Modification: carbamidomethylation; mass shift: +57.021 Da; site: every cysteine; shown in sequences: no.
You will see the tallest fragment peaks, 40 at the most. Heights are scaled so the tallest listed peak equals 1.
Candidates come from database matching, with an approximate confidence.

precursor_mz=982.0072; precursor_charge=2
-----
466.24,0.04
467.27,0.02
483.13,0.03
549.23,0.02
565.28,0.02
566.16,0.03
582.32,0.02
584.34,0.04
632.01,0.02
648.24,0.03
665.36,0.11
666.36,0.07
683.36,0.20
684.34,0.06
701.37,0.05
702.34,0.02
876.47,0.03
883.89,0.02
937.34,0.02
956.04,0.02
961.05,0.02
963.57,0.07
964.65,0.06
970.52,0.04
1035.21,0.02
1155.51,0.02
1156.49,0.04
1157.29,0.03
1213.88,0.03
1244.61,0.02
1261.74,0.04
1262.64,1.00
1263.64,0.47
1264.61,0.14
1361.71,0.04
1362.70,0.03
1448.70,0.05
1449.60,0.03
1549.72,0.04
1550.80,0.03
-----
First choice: GTGVVTSVPSDSPDDIAALR(+6) [90%]
PTMs: a heavy SILAC label on R20
Formula: C76[13C]6H137N23O32
Error: -0.1 ppm
Cleavages seen: 6 of 19
Organism: Homo sapiens
Residues whose order the peaks leave open: G1-V5, P9-D11, P13-R20
Interpreted peaks: 876.47: y8+, 963.57: y9+, 1262.64: y12+, 632.01: y12++, 1361.71: y13+, 1448.70: y14+, 1549.72: y15+, 701.37: b8+, 1244.61: y12-H2O+, 584.34: b7-H2O+, 683.36: b8-H2O+, 1156.49: a13+, 702.34: b8+ isotope, 1263.64: y12+ isotope, 1362.70: y13+ isotope, 1449.60: y14+ isotope, 1550.80: y15+ isotope

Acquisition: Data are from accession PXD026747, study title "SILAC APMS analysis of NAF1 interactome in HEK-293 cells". The specimen is from Homo sapiens. Sample details: strain: Flp-In T-REx 293; material: cells; time: 3 h induction. The proteins were cleaved with trypsin. Acquisition instrument: LTQ Orbitrap Elite. Fragment tolerance: 0.5 m/z.